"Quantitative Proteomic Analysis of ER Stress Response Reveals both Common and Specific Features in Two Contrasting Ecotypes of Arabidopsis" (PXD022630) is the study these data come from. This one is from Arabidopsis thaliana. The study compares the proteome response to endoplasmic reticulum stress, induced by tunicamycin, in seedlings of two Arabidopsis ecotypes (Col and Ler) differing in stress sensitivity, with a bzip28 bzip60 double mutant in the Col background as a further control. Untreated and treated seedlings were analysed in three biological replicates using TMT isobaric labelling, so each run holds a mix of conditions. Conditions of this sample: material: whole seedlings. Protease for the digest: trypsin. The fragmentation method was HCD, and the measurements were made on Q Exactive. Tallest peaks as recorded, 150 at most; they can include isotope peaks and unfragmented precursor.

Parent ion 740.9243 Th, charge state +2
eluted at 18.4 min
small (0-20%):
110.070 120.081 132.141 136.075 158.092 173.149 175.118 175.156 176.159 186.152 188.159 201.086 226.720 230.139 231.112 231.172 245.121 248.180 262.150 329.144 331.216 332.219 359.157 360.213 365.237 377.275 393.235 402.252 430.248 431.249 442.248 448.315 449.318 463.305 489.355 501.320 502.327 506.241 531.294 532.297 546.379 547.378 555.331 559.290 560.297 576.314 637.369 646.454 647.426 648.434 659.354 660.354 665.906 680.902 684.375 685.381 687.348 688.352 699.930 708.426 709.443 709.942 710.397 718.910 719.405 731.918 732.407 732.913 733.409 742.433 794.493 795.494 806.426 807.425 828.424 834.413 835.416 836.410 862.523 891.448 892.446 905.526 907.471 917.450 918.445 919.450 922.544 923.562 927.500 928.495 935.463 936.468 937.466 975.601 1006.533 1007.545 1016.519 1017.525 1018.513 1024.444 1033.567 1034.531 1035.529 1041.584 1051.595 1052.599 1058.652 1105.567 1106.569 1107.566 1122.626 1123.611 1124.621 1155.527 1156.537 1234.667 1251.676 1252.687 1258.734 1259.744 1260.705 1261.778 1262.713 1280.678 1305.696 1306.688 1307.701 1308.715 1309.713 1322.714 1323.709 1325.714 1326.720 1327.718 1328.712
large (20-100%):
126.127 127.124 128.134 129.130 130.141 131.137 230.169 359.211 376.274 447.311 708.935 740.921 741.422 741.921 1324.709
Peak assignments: 376.274 y1, 447.311 y2, 546.379 y3, 647.426 y4, 794.493 y5, 922.544 y6, 1051.595 y7, 1122.626 y8, 359.211 b1, 430.248 b2, 559.290 b3, 687.348 b4, 834.413 b5, 935.463 b6, 1034.531 b7, 1105.567 b8, 905.526 y6-NH3, 917.450 b6-H2O, 1016.519 b7-H2O, 331.216 a1, 402.252 a2, 531.294 a3, 659.354 a4, 806.426 a5, 907.471 a6, 1006.533 a7, 731.918 precursor-H2O(2+), 732.407 precursor-NH3(2+), 740.921 precursor(2+), 201.086 internal AE, 329.144 internal AEQ, 120.081 imm F, 230.169 tag ion, 126.127 reporter, 127.124 reporter, 128.134 reporter, 129.130 reporter, 130.141 reporter, 131.137 reporter, 132.141 reporter M+1, 231.172 tag ion M+1, 332.219 a1 M+1, 360.213 b1 M+1, 377.275 y1 M+1, 431.249 b2 M+1, 448.315 y2 M+1, 449.318 y2 M+2, 532.297 a3 M+1, 547.378 y3 M+1, 560.297 b3 M+1, 648.434 y4 M+1, 660.354 a4 M+1, 688.352 b4 M+1, 732.913 precursor-NH3(2+) M+1, 733.409 precursor-NH3(2+) M+2, 741.422 precursor(2+) M+1, 741.921 precursor(2+) M+2, 742.433 precursor(2+) M+3, 795.494 y5 M+1, 807.425 a5 M+1, 835.416 b5 M+1, 836.410 b5 M+2, 918.445 b6-H2O M+1, 919.450 b6-H2O M+2, 923.562 y6 M+1, 936.468 b6 M+1, 937.466 b6 M+2, 1007.545 a7 M+1, 1017.525 b7-H2O M+1, 1018.513 b7-H2O M+2, 1035.529 b7 M+1, 1052.599 y7 M+1, 1106.569 b8 M+1, 1107.566 b8 M+2, 1123.611 y8 M+1, 1124.621 y8 M+2
Peptide matches:
* [TMT6plex]-EAEQFTVAK[TMT6plex] - 99%
PTMs: a TMT 6/10/11-plex tag on the N-terminus and a TMT 6/10/11-plex tag on K9
Calculated monoisotopic mass: 1479.8339 Da
Precursor error: +0.1 ppm
Bond coverage: 8 of 8
Observed mass: 1479.834 Da
Residues whose order the peaks leave open: none